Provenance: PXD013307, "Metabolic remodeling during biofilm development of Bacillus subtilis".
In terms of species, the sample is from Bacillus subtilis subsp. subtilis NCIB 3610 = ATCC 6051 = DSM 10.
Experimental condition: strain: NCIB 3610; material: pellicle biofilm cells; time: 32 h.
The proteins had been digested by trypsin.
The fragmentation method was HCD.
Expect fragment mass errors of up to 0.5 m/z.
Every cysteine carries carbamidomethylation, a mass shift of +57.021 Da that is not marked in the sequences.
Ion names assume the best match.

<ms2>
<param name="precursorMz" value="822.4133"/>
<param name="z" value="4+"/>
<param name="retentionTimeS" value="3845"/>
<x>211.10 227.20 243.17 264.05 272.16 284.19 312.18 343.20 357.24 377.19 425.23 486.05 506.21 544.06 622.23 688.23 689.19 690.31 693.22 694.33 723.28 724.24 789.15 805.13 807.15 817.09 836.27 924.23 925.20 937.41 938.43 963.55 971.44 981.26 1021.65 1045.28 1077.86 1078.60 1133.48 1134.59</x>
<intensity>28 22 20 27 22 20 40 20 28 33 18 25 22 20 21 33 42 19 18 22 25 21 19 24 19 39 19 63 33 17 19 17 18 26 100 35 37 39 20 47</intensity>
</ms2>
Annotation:
y5 622.23
y6 723.28
y7 836.27
y8 937.41
b3 272.16
b19++ 924.23
b20-H2O++ 971.44
b21++ or b11 1045.28
Putative IDs:
1) DGVDGVVSSTKPLSYGGNIIENFTLTFENGR, probability 60%